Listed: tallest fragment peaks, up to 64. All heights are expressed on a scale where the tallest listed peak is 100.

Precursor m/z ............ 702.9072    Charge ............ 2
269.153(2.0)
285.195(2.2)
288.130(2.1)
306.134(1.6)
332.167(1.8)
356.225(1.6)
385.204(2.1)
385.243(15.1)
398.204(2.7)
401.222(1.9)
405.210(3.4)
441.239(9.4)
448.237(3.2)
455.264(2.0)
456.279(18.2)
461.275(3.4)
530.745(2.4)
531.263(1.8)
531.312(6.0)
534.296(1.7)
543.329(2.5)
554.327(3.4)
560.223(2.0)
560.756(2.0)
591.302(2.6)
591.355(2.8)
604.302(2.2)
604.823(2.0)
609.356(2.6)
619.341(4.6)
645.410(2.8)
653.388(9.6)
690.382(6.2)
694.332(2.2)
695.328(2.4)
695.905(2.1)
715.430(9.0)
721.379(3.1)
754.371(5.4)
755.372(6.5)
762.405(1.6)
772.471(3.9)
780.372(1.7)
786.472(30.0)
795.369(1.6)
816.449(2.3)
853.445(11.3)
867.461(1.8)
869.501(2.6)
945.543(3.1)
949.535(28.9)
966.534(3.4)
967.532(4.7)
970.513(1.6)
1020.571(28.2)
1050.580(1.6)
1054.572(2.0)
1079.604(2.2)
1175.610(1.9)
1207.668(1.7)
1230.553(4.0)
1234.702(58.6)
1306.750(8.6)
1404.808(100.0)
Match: VAK[hydroxyisobutyryl]AYAALAALEK - 0.90
Chemical formula: C65H109N15O19; Monoisotopic mass: 1403.8024 Da; Cleavages seen: 7 of 12; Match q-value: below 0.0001; Observed mass: 1403.800 Da; Residues whose order the peaks leave open: V1-A2, A7-L8, A10-K13
Peaks accounted for: 531.312: y5, 715.430: y7, 786.472: y8, 949.535: y9, 1020.571: y10, 1234.702: y11, 385.243: b3, 456.279: b4, 619.341: b5, 690.382: b6, 945.543: b9, 1404.808: parent

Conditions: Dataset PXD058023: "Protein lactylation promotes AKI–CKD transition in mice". Source organism: Mus musculus. Conditions of this sample: material: kidney. The proteins had been digested by trypsin. Instrument = timsTOF Pro. Fragment peaks have been charge-reduced to 1+ wherever their charge could be determined.